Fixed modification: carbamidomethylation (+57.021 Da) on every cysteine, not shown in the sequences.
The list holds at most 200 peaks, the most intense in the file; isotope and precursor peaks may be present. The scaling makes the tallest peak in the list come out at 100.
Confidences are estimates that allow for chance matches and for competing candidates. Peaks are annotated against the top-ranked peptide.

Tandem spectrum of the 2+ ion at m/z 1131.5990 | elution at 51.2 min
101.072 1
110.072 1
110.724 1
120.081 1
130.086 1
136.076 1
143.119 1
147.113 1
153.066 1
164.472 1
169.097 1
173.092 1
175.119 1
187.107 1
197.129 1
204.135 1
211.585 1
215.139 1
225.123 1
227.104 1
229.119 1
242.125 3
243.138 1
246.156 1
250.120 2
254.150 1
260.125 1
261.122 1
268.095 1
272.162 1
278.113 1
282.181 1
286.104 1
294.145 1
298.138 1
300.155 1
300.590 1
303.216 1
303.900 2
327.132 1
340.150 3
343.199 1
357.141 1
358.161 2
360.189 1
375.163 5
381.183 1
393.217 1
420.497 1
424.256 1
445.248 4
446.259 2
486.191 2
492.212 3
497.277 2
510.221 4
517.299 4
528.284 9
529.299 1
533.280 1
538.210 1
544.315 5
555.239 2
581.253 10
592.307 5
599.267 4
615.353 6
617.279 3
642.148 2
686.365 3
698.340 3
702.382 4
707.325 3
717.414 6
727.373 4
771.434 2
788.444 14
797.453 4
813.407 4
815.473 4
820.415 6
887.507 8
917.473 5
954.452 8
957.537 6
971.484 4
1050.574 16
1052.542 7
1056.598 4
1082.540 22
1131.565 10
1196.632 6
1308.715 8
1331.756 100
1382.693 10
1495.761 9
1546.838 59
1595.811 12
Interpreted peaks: y1 = 147.113, y4 = 446.259, y5 = 517.299, y7 = 717.414, y8 = 788.444, y9 = 887.507, y10 = 1050.574, y13 = 1331.756, y15 = 1546.838, b2 = 243.138, b3 = 358.161, b6 = 617.279, y1-NH3 = 130.086, y8-NH3 = 771.434, b2-H2O = 225.123, b3-H2O = 340.150, b6-H2O = 599.267, b7-H2O = 698.340, a2 = 215.139, internal PA = 169.097, internal TA = 173.092, internal VS = 187.107, internal LD = 229.119, internal TAV-H2O = 254.150, internal STA = 260.125, internal TAV = 272.162, internal PAI = 282.181, internal AVE = 300.155, internal ASLA = 343.199, internal PAIYV = 544.315, internal PAIYVA = 615.353, imm. Q = 101.072, imm. Y = 136.076
Proposed peptide: ELDSTAVSQPAIYVASLAAVEK [probable]
PTMs: none
Chemical formula: C100H164N24O35
Theoretical neutral mass: 2261.1791 Da
Precursor mass error: +1.9 ppm
Explained intensity: 53%
Protein match: Malonyl-CoA:ACP transacylase (MAT) domain-containing protein (PPAR00522_LOCUS7849, A0A6U0V705)
Location: 100-121
Precursor neutral mass: 2261.183 Da

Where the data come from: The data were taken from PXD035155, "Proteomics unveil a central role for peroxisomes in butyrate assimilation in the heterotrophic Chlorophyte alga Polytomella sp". The sample was sourced from Polytomella sp. SAG 198.80. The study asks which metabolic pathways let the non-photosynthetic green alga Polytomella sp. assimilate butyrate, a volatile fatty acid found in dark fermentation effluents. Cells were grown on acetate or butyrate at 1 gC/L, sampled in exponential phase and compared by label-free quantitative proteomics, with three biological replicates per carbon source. Sample details: strain: SAG 198.80; material: cells; medium: HBP medium with butyrate (1 gC/L); time: exponential growth phase. For digestion, trypsin was used. Instrument = Q Exactive HF.